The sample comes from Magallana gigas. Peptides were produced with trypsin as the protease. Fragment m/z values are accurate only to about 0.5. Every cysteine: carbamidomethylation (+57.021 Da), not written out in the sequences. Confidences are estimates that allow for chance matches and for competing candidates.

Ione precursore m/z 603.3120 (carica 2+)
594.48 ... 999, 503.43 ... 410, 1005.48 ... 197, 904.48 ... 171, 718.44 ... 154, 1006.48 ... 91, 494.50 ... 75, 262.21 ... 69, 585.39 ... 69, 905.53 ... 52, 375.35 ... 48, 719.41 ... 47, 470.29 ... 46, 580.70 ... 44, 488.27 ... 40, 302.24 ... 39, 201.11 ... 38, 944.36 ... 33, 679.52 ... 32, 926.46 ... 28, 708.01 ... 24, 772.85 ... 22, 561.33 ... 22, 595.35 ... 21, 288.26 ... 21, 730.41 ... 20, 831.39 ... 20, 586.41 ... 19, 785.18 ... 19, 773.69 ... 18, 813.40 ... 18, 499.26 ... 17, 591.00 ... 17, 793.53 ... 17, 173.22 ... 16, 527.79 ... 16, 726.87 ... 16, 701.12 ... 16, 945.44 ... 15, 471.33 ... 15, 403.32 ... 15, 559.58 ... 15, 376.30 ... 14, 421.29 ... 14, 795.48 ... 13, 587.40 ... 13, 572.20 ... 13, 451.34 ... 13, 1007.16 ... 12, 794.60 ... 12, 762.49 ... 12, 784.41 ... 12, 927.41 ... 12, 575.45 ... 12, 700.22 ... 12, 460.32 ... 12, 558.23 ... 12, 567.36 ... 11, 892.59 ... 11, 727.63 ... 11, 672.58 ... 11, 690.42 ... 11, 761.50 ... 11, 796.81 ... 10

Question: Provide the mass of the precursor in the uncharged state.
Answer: Applying (m/z − 1.00728) × 2 yields 1204.609 Da.

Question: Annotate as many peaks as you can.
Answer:
262.21	y2
375.35	y3
718.44	y6
904.48	y7
1005.48	y8
503.43	y8++
201.11	b2
302.24	b3
944.36	b8
926.46	b8-H2O
594.48	p-H2O++
376.30	y3 M+1
719.41	y6 M+1
905.53	y7 M+1
927.41	b8-H2O M+1
945.44	b8 M+1
1006.48	y8 M+1

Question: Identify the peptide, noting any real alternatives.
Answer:
#1 SLTWDDLISR | 99%